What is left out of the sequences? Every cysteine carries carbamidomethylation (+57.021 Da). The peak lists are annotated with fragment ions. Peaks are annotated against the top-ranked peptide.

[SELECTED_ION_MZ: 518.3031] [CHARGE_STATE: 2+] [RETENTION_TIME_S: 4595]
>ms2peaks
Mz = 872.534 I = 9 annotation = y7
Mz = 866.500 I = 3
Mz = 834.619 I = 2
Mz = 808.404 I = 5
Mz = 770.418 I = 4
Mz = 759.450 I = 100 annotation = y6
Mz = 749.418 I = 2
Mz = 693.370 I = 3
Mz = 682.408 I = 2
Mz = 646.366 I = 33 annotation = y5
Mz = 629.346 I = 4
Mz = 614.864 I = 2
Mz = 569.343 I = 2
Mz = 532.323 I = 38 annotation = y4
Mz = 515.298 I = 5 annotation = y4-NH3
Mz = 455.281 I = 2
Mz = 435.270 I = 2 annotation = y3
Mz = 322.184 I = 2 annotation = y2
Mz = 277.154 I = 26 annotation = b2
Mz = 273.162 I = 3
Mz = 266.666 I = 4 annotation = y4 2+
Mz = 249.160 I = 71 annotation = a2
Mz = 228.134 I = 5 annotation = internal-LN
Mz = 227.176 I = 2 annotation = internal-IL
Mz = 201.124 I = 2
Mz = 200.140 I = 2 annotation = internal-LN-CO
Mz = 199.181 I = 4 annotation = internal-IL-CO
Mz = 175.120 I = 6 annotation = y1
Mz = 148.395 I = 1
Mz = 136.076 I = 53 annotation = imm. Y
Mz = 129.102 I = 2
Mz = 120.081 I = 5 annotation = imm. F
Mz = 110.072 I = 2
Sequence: YILNPLFR
Confidence in the match: very high
Matched intensity: 90% | Order not shown by the fragments: none

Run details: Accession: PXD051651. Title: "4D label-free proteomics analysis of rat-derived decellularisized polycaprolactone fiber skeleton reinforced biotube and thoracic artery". The sample was sourced from Rattus norvegicus. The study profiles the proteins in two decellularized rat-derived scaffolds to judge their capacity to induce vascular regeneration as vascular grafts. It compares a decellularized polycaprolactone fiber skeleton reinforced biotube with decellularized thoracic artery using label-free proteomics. Protease: trypsin. Precursors were fragmented using HCD; instrument: Orbitrap Fusion.